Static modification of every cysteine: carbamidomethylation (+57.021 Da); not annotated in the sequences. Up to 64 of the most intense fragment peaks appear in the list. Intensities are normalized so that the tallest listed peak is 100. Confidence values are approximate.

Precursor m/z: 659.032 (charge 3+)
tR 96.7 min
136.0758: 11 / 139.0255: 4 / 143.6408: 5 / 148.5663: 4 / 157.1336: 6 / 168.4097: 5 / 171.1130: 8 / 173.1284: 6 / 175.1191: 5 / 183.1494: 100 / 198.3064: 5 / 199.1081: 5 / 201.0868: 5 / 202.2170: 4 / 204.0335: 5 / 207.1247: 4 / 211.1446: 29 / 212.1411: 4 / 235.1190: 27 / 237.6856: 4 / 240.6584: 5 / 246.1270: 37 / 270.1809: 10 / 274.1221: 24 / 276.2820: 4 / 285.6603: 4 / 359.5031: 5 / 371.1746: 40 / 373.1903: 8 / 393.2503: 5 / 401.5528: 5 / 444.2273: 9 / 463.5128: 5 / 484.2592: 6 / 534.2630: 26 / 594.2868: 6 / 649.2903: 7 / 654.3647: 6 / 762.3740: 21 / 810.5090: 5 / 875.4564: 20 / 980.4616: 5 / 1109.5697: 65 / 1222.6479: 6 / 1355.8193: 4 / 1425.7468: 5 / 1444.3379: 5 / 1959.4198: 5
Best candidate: PICIVAVLPHILDSGASGR
How sure: confident
Modified residues: only the fixed ones; Intensity explained: 77%; Backbone bonds with an ion: 11 of 18; Residues the ladder does not order: P1-I2, V5-A6, P9-H10, S14-G18
Peak annotations: 171.1130 internal VA; 175.1191 y1; 183.1494 a2; 207.1247 internal PH-CO; 211.1446 b2; 235.1190 internal PH; 246.1270 internal IC-CO; 270.1809 internal VAV; 274.1221 internal IC; 371.1746 b3; 373.1903 internal CIV; 444.2273 internal CIVA; 484.2592 b4; 534.2630 y6; 649.2903 y7; 654.3647 b6; 762.3740 y8; 875.4564 y9; 1109.5697 y11; 1222.6479 y12

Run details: The proteins were cleaved with trypsin. Data acquired on Q Exactive.